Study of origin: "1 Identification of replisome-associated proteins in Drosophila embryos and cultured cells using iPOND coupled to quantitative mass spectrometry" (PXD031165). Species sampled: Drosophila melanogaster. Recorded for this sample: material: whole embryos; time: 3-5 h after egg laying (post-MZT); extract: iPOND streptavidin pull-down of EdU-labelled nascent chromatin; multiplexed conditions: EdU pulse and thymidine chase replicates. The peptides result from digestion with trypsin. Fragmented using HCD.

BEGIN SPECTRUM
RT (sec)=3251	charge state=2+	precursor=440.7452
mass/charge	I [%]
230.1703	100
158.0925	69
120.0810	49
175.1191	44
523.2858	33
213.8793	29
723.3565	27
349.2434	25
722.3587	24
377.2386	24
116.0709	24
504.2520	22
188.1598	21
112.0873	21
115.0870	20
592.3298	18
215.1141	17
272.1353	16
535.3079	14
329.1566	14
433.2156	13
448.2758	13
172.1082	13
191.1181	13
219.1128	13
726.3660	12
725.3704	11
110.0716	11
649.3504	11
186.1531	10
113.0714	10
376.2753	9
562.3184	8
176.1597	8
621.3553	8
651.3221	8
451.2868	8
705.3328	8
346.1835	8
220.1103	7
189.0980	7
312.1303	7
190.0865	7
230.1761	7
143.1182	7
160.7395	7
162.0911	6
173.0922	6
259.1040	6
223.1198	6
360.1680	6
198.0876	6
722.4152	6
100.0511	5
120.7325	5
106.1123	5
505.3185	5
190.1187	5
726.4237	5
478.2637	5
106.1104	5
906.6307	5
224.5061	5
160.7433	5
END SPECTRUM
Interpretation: [+229.1629]-FASGGGR [0.99]
Molecular formula: C35[13C]4H62N11[15N]O11
Theoretical neutral mass: 879.4766 Da
Backbone bonds with an ion: 6 of 6
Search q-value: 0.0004
Protein match: Transcription initiation factor TFIID subunit 6 (Taf6, P49847)
Position in protein: 103-109
Organism: Drosophila melanogaster
Precursor neutral mass: 879.476 Da
Assignments: 175.1191 y(1), 346.1835 y(4), 433.2156 y(5), 504.2520 y(6), 377.2386 b(1), 448.2758 b(2), 535.3079 b(3), 592.3298 b(4), 649.3504 b(5), 158.0925 y(1)-NH3, 215.1141 y(2)-NH3, 272.1353 y(3)-NH3, 329.1566 y(4)-NH3, 349.2434 a(1), 621.3553 a(5), 259.1040 int SGGG, 112.0873 imm R-NH3, 120.0810 imm F, 230.1703 cleaved tag